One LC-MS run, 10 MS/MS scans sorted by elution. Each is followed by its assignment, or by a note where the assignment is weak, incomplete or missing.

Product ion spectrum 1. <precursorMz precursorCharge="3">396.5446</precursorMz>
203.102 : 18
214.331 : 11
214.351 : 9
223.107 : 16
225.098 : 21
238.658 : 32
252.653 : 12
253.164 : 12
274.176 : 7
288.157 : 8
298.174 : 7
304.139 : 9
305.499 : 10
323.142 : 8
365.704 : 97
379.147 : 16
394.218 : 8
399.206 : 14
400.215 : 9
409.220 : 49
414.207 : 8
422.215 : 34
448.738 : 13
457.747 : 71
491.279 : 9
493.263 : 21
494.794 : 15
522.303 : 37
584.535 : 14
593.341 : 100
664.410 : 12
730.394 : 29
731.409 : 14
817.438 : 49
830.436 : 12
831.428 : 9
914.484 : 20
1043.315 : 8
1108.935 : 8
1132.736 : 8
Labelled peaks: 203.10 is b2 | 225.10 is int. SH | 305.50 is y7^3+ | 365.70 is y5^2+ | 400.22 is y6-H2O^2+ | 409.22 is y6^2+ | 448.74 is y7-H2O^2+ | 457.75 is y7^2+ | 493.26 is y8^2+ | 522.30 is y3 | 593.34 is y4 | 730.39 is y5 | 817.44 is y6 | 914.48 is y7
ID: TTAPSHAK(lac)FR
Estimated probability: 0.80
Other candidates: something else 0.20

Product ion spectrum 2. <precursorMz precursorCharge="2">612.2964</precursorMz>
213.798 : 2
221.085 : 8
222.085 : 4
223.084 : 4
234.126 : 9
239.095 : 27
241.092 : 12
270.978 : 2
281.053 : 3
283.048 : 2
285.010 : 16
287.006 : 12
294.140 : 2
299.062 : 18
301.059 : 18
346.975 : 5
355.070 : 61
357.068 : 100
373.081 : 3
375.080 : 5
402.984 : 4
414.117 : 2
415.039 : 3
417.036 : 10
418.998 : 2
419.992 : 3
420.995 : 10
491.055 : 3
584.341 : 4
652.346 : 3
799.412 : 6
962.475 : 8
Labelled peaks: 234.13 is a2 | 652.35 is y4 | 799.41 is y5 | 962.48 is y6
ID: NFYFNYK(lac)R
Estimated probability: 0.40
Other candidates: something else 0.60

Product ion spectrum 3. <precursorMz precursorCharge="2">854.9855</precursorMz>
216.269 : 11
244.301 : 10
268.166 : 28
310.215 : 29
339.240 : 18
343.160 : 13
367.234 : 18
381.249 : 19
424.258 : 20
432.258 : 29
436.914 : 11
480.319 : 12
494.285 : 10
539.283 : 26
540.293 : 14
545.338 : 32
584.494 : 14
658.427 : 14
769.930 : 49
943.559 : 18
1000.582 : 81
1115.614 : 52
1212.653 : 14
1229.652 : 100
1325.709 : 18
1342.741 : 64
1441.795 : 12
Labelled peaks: 268.17 is b3 | 310.22 is int. PVI | 339.24 is a4 | 343.16 is int. INN(deam) | 367.23 is b4 | 381.25 is int. APVI | 424.26 is int. PVIN | 432.26 is y3 | 480.32 is b5 | 539.28 is int. PVINN(deam) | 545.34 is y4 | 658.43 is y5 | 769.93 is y14^2+ | 943.56 is y8 | 1000.58 is y9 | 1115.61 is y10 | 1229.65 is y11 | 1325.71 is y12-NH3 | 1342.74 is y12 | 1441.80 is y13
ID: VAPVINN(deam)GSPTILGK(lac)R
Estimated probability: 0.90
Other candidates: none found
Calculated monoisotopic mass: 1707.9519 Da | Explained intensity: 89%

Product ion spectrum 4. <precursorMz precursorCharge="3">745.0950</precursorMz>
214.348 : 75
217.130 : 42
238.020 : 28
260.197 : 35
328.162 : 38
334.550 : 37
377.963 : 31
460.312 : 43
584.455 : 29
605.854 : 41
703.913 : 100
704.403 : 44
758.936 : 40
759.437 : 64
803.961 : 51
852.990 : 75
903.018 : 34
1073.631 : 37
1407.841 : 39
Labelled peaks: 260.20 is y2 | 328.16 is b4 | 460.31 is y3 | 605.85 is y9^2+ | 703.91 is y11^2+ | 759.44 is y12-NH3^2+ | 852.99 is y14^2+ | 1073.63 is y8
ID: AAGQTVVAQPVHMQQLLK(lac)LK at M+1
Estimated probability: 0.35
Other candidates: something else 0.65

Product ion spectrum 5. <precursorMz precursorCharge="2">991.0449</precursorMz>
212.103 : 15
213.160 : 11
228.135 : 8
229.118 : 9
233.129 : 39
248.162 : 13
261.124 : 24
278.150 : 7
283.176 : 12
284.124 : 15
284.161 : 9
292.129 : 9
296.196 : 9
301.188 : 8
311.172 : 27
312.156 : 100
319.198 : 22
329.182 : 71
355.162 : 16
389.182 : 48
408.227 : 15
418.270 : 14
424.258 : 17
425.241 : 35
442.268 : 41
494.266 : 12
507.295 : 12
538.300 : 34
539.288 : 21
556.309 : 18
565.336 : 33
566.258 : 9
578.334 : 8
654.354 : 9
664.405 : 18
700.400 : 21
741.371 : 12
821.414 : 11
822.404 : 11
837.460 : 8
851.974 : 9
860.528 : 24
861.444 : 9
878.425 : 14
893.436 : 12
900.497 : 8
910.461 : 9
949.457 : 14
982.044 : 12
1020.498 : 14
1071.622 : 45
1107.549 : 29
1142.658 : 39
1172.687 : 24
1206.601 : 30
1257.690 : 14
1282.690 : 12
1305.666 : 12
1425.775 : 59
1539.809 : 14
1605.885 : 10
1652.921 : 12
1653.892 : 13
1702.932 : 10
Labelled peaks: 212.10 is int. NP | 228.14 is int. LN | 248.16 is y2 | 284.12 is int. PAD | 296.20 is int. PVV | 301.19 is a2 | 311.17 is b2-H2O | 312.16 is b2-NH3 | 319.20 is y3 | 329.18 is b2 | 355.16 is int. PADA | 408.23 is int. PNPV | 418.27 is y4 | 424.26 is b3-H2O | 425.24 is b3-NH3 | 442.27 is b3 | 507.30 is int. PNPVV | 538.30 is b4-H2O | 539.29 is b4-NH3 | 556.31 is b4 | 565.34 is y5 | 566.26 is int. PADAPN | 664.41 is y6 | 821.41 is b7-H2O | 822.40 is b7-NH3 | 860.53 is y8 | 893.44 is b8-NH3 | 910.46 is b8 | 982.04 is p-H2O^2+ | 1071.62 is y10 | 1142.66 is y11 | 1257.69 is y12 | 1425.78 is y14 | 1539.81 is y15 | 1652.92 is y16
ID: QK(lac)LNPADAPNPVVFVATK
Estimated probability: 0.75
Other candidates: something else 0.25

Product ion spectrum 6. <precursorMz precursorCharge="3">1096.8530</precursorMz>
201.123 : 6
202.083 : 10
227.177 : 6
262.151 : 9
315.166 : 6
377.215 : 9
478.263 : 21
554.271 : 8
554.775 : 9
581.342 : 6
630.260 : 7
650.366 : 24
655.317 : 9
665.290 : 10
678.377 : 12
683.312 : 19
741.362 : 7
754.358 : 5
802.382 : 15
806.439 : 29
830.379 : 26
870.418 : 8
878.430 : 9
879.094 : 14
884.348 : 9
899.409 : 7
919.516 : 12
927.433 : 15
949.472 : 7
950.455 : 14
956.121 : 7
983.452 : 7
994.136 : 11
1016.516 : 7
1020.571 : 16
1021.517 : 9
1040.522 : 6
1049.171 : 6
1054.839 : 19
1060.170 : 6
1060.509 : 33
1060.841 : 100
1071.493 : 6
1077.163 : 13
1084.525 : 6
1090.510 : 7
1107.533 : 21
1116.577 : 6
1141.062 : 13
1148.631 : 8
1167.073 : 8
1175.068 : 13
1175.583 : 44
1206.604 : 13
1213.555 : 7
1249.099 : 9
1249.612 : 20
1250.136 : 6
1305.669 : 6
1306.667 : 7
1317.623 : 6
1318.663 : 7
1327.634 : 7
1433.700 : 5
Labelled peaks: 227.18 is b2 | 377.22 is y3 | 478.26 is y4 | 678.38 is y5 | 806.44 is y6 | 919.52 is y7 | 1020.57 is y8 | 1090.51 is p-H2O^3+ | 1148.63 is y9
ID: LLEDGEDFNLGDALDSSNSM(ox)QTIQK(lac)TTTR at M+1
Estimated probability: 0.40
Other candidates: something else 0.60

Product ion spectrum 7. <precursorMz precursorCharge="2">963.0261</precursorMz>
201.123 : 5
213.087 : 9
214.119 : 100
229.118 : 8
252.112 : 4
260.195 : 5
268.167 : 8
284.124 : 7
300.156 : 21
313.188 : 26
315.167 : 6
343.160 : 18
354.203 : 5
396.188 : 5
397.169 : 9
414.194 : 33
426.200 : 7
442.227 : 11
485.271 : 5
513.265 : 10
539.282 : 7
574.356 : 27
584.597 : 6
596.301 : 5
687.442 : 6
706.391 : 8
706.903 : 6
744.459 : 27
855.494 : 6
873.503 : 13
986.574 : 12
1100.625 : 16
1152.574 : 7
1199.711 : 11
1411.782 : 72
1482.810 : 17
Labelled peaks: 201.12 is int. VE-CO | 213.09 is int. PD | 214.12 is b2 | 229.12 is int. VE | 260.20 is y2 | 284.12 is int. APD | 300.16 is int. VEA | 313.19 is b3 | 315.17 is int. GGK(lac) | 343.16 is int. NVE | 426.20 is int. PDVN | 442.23 is b4 | 485.27 is a5 | 513.27 is b5 | 539.28 is int. PDVNL | 574.36 is y5 | 687.44 is y6 | 706.39 is y13^2+ | 744.46 is y7 | 855.49 is y8-H2O | 873.50 is y8 | 986.57 is y9 | 1100.63 is y10 | 1199.71 is y11 | 1411.78 is y13 | 1482.81 is y14
ID: VNVEAPDVNLEGLGGK(lac)LK at M+1
Estimated probability: 0.90
Other candidates: none found
Calculated monoisotopic mass: 1923.0313 Da | Explained intensity: 84%

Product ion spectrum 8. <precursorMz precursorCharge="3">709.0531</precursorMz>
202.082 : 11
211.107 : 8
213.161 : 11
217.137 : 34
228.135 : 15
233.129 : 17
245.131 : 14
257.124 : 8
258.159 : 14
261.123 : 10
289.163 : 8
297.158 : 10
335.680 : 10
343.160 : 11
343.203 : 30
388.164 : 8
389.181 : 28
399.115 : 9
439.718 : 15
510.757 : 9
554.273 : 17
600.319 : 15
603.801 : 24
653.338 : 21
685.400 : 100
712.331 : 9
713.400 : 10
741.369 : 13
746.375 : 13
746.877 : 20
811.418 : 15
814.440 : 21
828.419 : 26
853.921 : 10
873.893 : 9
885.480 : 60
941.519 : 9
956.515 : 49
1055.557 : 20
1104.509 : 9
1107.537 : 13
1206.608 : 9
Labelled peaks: 213.16 is int. VL | 217.14 is a2 | 228.14 is int. QV | 245.13 is b2 | 257.12 is int. AGQ | 289.16 is y2 | 343.16 is int. DIN | 343.20 is y5^2+ | 600.32 is b6 | 685.40 is y5 | 713.40 is b7 | 814.44 is y6 | 828.42 is b8 | 885.48 is y7 | 941.52 is b9 | 956.52 is y8 | 1055.56 is b10
ID: MIAGQVLDINLAAEPK(lac)VNR at M+1
Estimated probability: 0.80
Other candidates: MIAGQVLDIN(deam)LAAEPK(lac)VNR 0.10
The 1 Da shift has two readings: isotope or deamidation.

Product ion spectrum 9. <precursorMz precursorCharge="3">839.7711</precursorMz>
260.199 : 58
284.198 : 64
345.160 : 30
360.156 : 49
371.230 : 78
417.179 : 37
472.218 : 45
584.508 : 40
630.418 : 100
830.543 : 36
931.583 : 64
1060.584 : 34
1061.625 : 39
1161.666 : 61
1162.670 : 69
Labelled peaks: 260.20 is y2 | 284.20 is b3 | 360.16 is int. PFD | 371.23 is int. GTVL | 417.18 is int. PFDG | 630.42 is y6 | 830.54 is y7 | 931.58 is y8 | 1161.67 is y10 | 1162.67 is y10 isotope
ID: IAVYSC(cam)PFDGMITETK(lac)GTVLIK at M+2
Estimated probability: 0.40
Other candidates: something else 0.60

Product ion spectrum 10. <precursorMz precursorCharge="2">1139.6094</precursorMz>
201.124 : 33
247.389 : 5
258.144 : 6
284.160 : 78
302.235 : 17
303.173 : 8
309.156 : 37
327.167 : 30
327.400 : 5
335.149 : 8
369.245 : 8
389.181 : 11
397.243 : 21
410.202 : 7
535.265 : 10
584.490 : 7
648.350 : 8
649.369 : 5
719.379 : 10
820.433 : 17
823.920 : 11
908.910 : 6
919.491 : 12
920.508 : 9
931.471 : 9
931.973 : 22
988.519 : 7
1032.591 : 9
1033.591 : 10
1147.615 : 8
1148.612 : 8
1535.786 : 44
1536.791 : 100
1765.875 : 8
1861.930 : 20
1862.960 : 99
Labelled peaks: 201.12 is b2 | 284.16 is b3-H2O | 309.16 is int. PTQ-H2O | 327.17 is int. PTQ | 335.15 is y2 | 389.18 is int. QPY | 397.24 is b4-H2O | 535.27 is y3 | 648.35 is y4 | 719.38 is y5 | 820.43 is y6 | 823.92 is y13-NH3^2+ | 919.49 is y7 | 931.47 is y15^2+ | 931.97 is y15^2+ isotope | 1032.59 is y8 | 1033.59 is y8 isotope | 1147.62 is y9 | 1148.61 is y9 isotope | 1535.79 is y12 | 1536.79 is y12 isotope | 1861.93 is y15
ID: TVTIPTQPYQDIVTALK(lac)C(cam)R at M+2
Estimated probability: 0.90
Other candidates: none found
Calculated monoisotopic mass: 2275.1882 Da | Explained intensity: 72%

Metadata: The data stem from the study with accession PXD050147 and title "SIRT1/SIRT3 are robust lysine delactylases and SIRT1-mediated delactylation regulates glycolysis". The sample derives from Homo sapiens. Sample details: strain: HepG2; material: cells; health: hepatoblastoma; genotype: SIRT1 knockout; extract: lysine lactylation peptide enrichment (pan anti-Kla). Protein cleavage by trypsin. Instrument used: Q Exactive HF. Fragmentation used: HCD.